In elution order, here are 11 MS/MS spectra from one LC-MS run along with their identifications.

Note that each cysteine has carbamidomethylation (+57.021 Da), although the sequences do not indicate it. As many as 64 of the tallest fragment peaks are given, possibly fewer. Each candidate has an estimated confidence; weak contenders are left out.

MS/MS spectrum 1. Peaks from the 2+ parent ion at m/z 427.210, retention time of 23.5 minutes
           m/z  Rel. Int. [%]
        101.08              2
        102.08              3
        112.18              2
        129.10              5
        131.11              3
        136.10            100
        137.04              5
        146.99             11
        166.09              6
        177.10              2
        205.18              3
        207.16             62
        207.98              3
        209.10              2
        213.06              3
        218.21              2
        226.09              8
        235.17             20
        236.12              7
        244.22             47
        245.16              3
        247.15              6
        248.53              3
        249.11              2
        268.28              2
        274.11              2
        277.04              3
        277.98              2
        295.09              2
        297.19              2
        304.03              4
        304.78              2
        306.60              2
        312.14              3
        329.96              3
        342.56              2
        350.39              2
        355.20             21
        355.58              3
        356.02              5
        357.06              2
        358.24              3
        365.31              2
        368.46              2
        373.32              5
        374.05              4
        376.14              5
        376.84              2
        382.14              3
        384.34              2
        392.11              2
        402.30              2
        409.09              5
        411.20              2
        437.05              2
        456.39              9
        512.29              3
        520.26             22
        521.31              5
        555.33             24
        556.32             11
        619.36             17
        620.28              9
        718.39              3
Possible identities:
1. AYVM[Oxidation]EPK [99%]
Backbone bonds with an ion: 5 of 6
From protein: 30S ribosomal protein S16, chloroplastic (CHLRE_12g494450v5, A8JDN8)
Neutral mass: 852.405 Da
Peak assignments: 136.10 = immonium Y, 207.16 = a2+, 244.22 = y2+, 520.26 = y4+, 355.20 = y3-H2O+, 235.17 = b2+, 619.36 = y5+, 146.99 = y1+, 620.28 = y5+ isotope, 373.32 = y3+, 129.10 = y1-H2O+, 521.31 = y4+ isotope

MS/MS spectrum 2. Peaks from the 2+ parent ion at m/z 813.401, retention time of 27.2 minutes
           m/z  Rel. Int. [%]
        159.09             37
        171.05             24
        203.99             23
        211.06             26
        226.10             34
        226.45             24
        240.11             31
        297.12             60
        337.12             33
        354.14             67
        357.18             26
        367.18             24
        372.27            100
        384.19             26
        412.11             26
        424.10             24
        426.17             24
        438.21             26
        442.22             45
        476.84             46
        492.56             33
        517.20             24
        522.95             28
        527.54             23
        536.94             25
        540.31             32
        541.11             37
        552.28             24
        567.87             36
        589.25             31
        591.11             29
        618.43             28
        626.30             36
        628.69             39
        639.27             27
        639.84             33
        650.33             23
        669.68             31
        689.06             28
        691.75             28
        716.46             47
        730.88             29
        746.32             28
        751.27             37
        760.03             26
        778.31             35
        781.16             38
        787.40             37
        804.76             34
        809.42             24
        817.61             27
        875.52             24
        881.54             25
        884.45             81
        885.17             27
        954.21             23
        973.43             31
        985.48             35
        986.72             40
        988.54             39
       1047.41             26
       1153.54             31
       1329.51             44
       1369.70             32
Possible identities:
1. QQPTWTAPQDTPAGK [95%]
Backbone bonds with an ion: 8 of 14
Neutral mass: 1624.787 Da
Peak assignments: 372.27 = y4+, 884.45 = y9+, 354.14 = b3+, 716.46 = y7+, 159.09 = immonium W, 985.48 = y10+, 804.76 = precursor-H2O++, 337.12 = b3-NH3+, 1369.70 = y13+, 240.11 = b2-NH3+, 1153.54 = b10+, 438.21 = b4-NH3+, 203.99 = y2+

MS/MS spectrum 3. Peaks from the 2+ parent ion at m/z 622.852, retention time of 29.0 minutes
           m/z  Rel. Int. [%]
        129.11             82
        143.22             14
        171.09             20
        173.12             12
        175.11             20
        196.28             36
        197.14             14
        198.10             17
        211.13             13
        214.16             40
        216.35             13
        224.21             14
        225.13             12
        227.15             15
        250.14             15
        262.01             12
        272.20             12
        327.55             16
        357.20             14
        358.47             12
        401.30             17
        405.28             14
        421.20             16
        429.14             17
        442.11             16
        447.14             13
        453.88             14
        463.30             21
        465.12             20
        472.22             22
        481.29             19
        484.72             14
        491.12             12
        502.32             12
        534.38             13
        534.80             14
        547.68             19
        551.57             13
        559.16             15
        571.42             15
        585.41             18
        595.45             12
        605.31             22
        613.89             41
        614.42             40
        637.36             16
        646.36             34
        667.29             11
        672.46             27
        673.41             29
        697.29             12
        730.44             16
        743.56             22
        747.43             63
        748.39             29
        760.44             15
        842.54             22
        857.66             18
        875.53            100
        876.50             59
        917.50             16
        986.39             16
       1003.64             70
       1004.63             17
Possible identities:
1. QIKQTLQTER [99%]
Backbone bonds with an ion: 6 of 9
Neutral mass: 1243.689 Da
Peak assignments: 875.53 = y7+, 1003.64 = y8+, 747.43 = y6+, 876.50 = y7+ isotope, 613.89 = precursor-H2O++, 214.16 = a2+, 646.36 = y5+, 748.39 = y6+ isotope, 175.11 = y1+, 481.29 = b4-NH3+, 1004.63 = y8+ isotope, 730.44 = y6-NH3+, 571.42 = a5+, 224.21 = b2-H2O+, 405.28 = y3+, 502.32 = y8++

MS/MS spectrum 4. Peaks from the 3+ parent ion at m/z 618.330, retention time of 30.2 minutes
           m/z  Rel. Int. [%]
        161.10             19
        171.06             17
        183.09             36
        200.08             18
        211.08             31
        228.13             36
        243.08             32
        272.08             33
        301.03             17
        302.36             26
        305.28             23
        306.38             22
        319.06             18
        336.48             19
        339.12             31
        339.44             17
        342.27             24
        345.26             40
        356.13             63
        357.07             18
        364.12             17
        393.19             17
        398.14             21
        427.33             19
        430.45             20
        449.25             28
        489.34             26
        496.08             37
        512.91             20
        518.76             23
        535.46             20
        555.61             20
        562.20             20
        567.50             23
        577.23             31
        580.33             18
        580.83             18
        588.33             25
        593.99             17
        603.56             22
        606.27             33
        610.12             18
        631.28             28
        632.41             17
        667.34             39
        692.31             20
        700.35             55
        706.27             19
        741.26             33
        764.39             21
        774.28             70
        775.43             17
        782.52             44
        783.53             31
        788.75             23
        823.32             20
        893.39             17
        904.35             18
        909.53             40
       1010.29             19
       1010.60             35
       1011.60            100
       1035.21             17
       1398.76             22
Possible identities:
1. LNQVSTSLTQNSFKGTK [99%]
Backbone bonds with an ion: 10 of 16
Neutral mass: 1851.968 Da
Peak assignments: 356.13 = b3+, 700.35 = y13++, 909.53 = y8+, 667.34 = y6+, 228.13 = b2+, 1010.60 = y9+, 606.27 = y11++, 211.08 = b2-NH3+, 339.12 = b3-NH3+, 305.28 = y3+, 1398.76 = y13+, 764.39 = y7-NH3+, 357.07 = b3+ isotope, 200.08 = a2+, 580.33 = y5+, 580.83 = y16+++, 593.99 = b11++

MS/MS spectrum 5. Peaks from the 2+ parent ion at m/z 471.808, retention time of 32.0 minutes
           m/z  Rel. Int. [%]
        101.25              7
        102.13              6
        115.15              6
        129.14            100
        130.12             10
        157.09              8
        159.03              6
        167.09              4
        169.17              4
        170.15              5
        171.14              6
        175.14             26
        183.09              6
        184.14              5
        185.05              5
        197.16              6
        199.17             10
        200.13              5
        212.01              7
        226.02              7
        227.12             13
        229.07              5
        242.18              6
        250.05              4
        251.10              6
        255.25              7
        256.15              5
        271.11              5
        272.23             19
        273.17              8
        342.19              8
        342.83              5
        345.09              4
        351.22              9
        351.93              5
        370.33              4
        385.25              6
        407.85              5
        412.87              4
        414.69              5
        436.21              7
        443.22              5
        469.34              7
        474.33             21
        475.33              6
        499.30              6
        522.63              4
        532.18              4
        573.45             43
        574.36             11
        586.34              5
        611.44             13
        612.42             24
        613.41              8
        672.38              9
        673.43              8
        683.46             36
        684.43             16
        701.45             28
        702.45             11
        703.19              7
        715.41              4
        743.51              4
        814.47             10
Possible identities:
1. AGIKVSVIR [99%]
Backbone bonds with an ion: 5 of 8
From protein: Small ribosomal subunit protein uS11c (rps11, Q7YKX3)
Neutral mass: 941.601 Da
Peak assignments: 129.14 = b2+, 573.45 = y5+, 683.46 = y6-H2O+, 701.45 = y6+, 175.14 = y1+, 474.33 = y4+, 574.36 = y5+ isotope, 702.45 = y6+ isotope, 814.47 = y7+, 351.22 = y6++, 157.09 = y1-H2O+, 469.34 = b5+, 242.18 = b3+, 475.33 = y4+ isotope

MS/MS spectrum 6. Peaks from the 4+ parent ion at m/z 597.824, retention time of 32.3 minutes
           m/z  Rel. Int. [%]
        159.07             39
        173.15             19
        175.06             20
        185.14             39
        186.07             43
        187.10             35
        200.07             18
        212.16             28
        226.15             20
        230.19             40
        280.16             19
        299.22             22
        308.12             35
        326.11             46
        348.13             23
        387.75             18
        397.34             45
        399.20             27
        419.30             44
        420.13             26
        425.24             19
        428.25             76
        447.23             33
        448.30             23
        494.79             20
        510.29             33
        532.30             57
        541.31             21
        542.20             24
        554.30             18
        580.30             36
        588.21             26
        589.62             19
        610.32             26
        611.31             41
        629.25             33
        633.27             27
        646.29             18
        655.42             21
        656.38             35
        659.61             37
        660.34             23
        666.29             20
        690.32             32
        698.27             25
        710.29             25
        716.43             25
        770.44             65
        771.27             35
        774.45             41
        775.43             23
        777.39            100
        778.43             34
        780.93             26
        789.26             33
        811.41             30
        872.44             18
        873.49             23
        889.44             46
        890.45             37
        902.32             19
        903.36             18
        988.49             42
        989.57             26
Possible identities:
1. QTIANVTTKQESVVDNKLASNK [99%]
Backbone bonds with an ion: 10 of 21
From protein: Small ribosomal subunit protein uS3c (rps3, A0A218N8I0)
Neutral mass: 2387.267 Da
Peak assignments: 532.30 = y5+, 889.44 = y8+, 419.30 = y4+, 988.49 = y9+ or y18++, 774.45 = y7+, 230.19 = b2+, 510.29 = b5-H2O+, 811.41 = b8-H2O+, 212.16 = b2-H2O+, 610.32 = b6-NH3+, 588.21 = y16+++ or y11++, 710.29 = b7-H2O+ or b20+++, 716.43 = y13++, 660.34 = y6+, 348.13 = y3+, 775.43 = y7+ isotope, 494.79 = y9++, 872.44 = y8-NH3+ or y16-H2O++, 387.75 = y7++, 554.30 = y15+++

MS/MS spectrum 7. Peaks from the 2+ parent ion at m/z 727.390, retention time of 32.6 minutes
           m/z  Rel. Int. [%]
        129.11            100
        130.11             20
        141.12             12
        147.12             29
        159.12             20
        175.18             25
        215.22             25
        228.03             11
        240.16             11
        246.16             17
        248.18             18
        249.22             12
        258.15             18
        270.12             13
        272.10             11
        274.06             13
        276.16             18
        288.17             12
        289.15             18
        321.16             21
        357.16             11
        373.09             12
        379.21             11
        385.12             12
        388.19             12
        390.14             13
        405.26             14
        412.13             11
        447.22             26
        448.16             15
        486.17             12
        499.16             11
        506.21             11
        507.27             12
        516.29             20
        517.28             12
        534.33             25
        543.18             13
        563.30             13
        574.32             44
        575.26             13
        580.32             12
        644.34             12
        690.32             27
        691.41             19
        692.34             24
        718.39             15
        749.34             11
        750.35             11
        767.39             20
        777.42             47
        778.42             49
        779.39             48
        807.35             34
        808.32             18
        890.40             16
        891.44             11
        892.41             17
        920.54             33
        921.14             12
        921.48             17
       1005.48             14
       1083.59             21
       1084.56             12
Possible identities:
1. LEKYLGGISNMTK [99%]
Backbone bonds with an ion: 7 of 12
Neutral mass: 1452.765 Da
Peak assignments: 129.11 = y1-H2O+, 807.35 = y8+, 920.54 = y9+, 147.12 = y1+, 534.33 = b4+, 215.22 = a2+, 1083.59 = y10+, 516.29 = b4-H2O+, 248.18 = y2+, 808.32 = y8+ isotope, 718.39 = precursor-H2O++, 563.30 = y5-NH3+, 580.32 = y5+, 1084.56 = y10+ isotope, 379.21 = y3+

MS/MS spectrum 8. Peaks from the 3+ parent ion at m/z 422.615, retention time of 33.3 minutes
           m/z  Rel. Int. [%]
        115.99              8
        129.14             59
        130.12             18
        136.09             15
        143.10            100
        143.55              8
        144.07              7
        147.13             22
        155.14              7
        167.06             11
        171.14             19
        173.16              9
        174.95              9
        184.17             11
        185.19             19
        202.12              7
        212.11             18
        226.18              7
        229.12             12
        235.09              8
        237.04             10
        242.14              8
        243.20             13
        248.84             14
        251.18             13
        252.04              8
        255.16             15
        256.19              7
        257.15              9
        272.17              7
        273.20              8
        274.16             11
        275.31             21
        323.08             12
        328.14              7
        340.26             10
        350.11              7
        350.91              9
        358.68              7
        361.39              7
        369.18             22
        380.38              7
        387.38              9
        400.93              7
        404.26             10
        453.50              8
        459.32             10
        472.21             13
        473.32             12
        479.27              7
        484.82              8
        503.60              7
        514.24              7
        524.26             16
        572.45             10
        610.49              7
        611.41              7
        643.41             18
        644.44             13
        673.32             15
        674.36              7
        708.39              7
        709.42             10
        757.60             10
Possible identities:
1. AVPNKLAIAIKK [99%]
Backbone bonds with an ion: 6 of 11
From protein: Uncharacterized protein (CHLRE_06g272850v5, A8HVP7)
Neutral mass: 1264.823 Da
Peak assignments: 143.10 = a2+, 129.14 = y1-H2O+, 147.13 = y1+, 275.31 = y2+, 171.14 = b2+, 643.41 = y6+, 459.32 = y4+, 572.45 = y5+, 404.26 = b8++, 257.15 = y2-H2O+

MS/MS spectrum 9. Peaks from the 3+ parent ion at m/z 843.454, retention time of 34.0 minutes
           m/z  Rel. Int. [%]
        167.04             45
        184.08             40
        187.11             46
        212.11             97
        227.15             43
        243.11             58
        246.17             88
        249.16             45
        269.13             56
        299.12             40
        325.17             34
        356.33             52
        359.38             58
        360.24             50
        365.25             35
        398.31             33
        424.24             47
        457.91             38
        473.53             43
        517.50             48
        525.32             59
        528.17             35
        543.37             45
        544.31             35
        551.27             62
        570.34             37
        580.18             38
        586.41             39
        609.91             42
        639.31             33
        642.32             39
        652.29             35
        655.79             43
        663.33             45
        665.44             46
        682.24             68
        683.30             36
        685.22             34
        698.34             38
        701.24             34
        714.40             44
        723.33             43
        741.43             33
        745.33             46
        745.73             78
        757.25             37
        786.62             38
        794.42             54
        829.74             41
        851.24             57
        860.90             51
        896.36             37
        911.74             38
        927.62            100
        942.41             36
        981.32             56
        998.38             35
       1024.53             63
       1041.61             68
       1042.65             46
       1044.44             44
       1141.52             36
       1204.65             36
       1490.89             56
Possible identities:
1. LGPNSTGIADLGNNYNNVNKLIVK [90%]
Backbone bonds with an ion: 8 of 23
Neutral mass: 2527.340 Da
Peak assignments: 927.62 = y8+, 246.17 = y2+, 745.73 = y13++, 1041.61 = y9+, 359.38 = y3+, 1042.65 = y9+ isotope, 663.33 = b14++, 714.40 = y6+, 570.34 = b6+, 1204.65 = y10+

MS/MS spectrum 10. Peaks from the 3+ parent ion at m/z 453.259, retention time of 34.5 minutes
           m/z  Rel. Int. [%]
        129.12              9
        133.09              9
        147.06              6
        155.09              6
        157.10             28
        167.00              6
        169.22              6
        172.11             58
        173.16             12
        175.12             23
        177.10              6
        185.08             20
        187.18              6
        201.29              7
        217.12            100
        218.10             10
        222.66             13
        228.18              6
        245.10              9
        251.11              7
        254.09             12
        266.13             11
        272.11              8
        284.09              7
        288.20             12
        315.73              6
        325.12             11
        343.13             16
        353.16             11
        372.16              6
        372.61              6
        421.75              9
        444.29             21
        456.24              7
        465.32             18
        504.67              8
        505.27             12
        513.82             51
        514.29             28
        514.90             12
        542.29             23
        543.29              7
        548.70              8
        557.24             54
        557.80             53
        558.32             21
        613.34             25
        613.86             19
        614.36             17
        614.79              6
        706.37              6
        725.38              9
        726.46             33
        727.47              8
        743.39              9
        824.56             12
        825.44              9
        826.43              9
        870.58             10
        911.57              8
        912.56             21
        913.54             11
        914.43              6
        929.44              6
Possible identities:
1. MISPSVLADRLR [99%]
Backbone bonds with an ion: 10 of 11
From protein: 40S ribosomal protein S25 (CHLRE_08g382500v5, A8IZ36)
Neutral mass: 1356.755 Da
Peak assignments: 217.12 = a2+, 557.24 = y10++, 513.82 = y9++, 157.10 = y1-H2O+, 613.34 = y5-NH3+, 175.12 = y1+, 542.29 = y4-NH3+, 444.29 = y3+, 613.86 = y11++, 465.32 = y8++, 343.13 = y9+++, 222.66 = y3++, 288.20 = y2+, 245.10 = b2+, 421.75 = y7++, 743.39 = y6+, 911.57 = y8-H2O+, 543.29 = y4-NH3+ isotope, 456.24 = y8-H2O++, 315.73 = y5++, 929.44 = y8+

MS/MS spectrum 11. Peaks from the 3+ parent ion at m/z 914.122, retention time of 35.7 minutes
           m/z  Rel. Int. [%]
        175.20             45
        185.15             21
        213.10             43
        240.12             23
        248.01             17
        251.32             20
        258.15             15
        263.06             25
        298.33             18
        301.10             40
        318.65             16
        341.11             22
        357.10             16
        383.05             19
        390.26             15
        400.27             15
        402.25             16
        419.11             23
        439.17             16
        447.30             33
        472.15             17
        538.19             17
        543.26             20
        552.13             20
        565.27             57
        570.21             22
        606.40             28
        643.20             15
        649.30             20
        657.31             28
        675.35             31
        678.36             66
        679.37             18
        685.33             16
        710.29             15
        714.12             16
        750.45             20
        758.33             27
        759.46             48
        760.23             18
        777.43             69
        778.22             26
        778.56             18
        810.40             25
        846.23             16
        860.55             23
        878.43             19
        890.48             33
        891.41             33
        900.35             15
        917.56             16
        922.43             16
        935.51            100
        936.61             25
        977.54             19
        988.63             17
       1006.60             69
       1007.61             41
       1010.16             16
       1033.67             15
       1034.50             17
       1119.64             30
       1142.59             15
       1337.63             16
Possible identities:
1. GLSTASAPDLTDTDFELAGTVLTTSTR [90%]
Backbone bonds with an ion: 10 of 26
From protein: Pherophorin domain-containing protein (CHLRE_10g452250v5, A8I011)
Neutral mass: 2739.344 Da
Peak assignments: 935.51 = y9+, 777.43 = y7+, 1006.60 = y10+, 678.36 = y6+, 565.27 = y5+, 759.46 = y7-H2O+, 175.20 = y1+, 1007.61 = y10+ isotope, 1119.64 = y11+, 657.31 = a8+, 936.61 = y9+ isotope, 240.12 = b3-H2O+, 860.55 = y8-H2O+, 341.11 = b4-H2O+, 570.21 = b7-H2O+, 878.43 = y8+, 679.37 = y6+ isotope, 988.63 = y10-H2O+, 402.25 = a5+, 685.33 = b8+, 917.56 = y9-H2O+, 258.15 = b3+

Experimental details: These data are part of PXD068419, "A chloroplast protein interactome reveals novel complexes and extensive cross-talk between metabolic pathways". This one is from Chlamydomonas reinhardtii. Affinity purification-mass spectrometry of Venus-3xFLAG-tagged chloroplast proteins in Chlamydomonas reinhardtii was used to map chloroplast protein-protein interactions. Each tagged bait line was purified twice from independently grown cultures, and co-purifying proteins were identified by LC-MS/MS. Recorded for this sample: material: cells; genotype: expressing Venus-3xFLAG-tagged chloroplast protein; treatment: anti-FLAG affinity purification; medium: TP medium, air bubbling, 150 umol photons m-2 s-1 light; extract: FLAG pull-down eluate, in-gel tryptic digest. enzyme=trypsin. The instrument in this experiment was Orbitrap Fusion Lumos. Fragment tolerance: 0.5 m/z.